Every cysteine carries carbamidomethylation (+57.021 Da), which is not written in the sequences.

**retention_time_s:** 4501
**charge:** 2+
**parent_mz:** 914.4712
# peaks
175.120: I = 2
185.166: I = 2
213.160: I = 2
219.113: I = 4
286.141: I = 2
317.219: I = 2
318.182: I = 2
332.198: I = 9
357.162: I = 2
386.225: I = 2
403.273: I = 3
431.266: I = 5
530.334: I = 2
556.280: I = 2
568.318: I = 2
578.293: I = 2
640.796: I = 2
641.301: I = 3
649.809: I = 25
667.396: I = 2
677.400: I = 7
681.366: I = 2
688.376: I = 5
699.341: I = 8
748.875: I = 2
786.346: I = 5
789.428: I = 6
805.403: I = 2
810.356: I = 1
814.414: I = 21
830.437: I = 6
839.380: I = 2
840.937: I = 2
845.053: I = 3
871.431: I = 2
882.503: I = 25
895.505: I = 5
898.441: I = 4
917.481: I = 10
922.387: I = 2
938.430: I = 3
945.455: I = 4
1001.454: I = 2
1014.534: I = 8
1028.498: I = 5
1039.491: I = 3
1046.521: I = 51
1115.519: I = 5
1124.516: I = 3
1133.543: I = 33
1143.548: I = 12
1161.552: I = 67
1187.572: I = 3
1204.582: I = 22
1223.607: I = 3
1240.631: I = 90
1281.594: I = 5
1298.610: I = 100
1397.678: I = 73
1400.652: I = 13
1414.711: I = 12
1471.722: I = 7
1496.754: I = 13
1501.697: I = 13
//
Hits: {"FALVVHDEQTSNQALR": "99%"}
Modifications: none; Elemental formula: C79H126N24O26; Matched intensity: 55%; Bond coverage: 11 of 15; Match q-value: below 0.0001; Order not shown by the fragments: S11-L15
Ion assignments: 175.120 is y1, 688.376 is y6, 789.428 is y7, 917.481 is y8, 1046.521 is y9, 1161.552 is y10, 1298.610 is y11, 649.809 is y11++, 1397.678 is y12, 699.341 is y12++, 1496.754 is y13, 748.875 is y13++, 840.937 is y15++, 219.113 is b2, 332.198 is b3, 431.266 is b4, 530.334 is b5, 667.396 is b6, 1143.548 is y10-H2O, 1281.594 is y11-NH3, 641.301 is y11-NH3++, 403.273 is a4
Probably co-isolated: IVLTCPEVTPTAAGQNR, charge 2, m/z 913.98; its peaks: 213.160 is b2, 814.414 is y8, 1014.534 is y10, 1240.631 is y12, 1400.652 is y13

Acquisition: Organisms in this study: Homo sapiens and Toxoplasma gondii RH. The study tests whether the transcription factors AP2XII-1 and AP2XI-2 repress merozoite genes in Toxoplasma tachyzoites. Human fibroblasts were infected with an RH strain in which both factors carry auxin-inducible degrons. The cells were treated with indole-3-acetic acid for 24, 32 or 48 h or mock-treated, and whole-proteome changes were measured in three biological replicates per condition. Sample details: strain: RH AP2XII-1 mAID / AP2XI-2 mAID; material: infected human foreskin fibroblast cells; genotype: AP2XII-1 and AP2XI-2 conditional double knockdown (auxin-inducible degron); treatment: indole-3-acetic acid (AP2 depletion); time: 48 h; medium: DMEM with 10% fetal bovine serum. Peptides were generated by digestion with trypsin. Measurements were performed with Q Exactive HF as the instrument.